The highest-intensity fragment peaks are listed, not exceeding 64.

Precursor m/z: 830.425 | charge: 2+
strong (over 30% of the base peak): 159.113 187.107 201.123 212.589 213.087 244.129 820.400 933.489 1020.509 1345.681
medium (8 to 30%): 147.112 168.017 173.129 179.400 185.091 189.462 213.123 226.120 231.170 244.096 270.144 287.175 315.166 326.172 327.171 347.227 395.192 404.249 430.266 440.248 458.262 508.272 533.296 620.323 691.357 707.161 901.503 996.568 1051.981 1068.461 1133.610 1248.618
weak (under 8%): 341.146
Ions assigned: 147.112 is y1 +K, 347.227 is y3 +SI, 404.249 is y4 +G, 533.296 is y5 +E, 620.323 is y6 +S, 691.357 is y7 +A, 820.400 is y8 +E, 933.489 is y9 +L, 1020.509 is y10 +S, 1133.610 is y11 +L, 1248.618 is y12 +D, 1345.681 is y13 +P, 187.107 is b2 +SV, 244.129 is b3 +G, 315.166 is b4 +A, 226.120 is b3-H2O, 159.113 is a2, 173.129 is internal-LS-CO, 185.091 is internal-PD-CO, 201.123 is internal-LS, 213.087 is internal-PD, 326.172 is internal-PDL, 341.146 is internal-GAPD
Possible sequences:
  SVGAPDLSLEASEGSIK, probability 0.99
PTMs: none; Formula: C70H118N18O28; Calculated mass: 1658.8363 Da; Share of listed intensity explained: 71%; Backbone bonds with an ion: 14 of 16; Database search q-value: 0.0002; Source protein: Neuroblast differentiation-associated protein AHNAK (AHNAK, Q09666); Protein positions: 5386-5402; Protein's organism: Homo sapiens; Precursor neutral mass: 1658.835 Da; Residues the ladder does not order: S1-V2, S15-I16

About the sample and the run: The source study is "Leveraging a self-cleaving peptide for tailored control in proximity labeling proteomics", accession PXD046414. organism=Homo sapiens. Sample details: material: cells; extract: streptavidin pull-down of biotinylated proteins. Protease: trypsin. Instrument: Q Exactive HF. Fragment m/z values are singly charged equivalents where a charge could be assigned, and as recorded otherwise.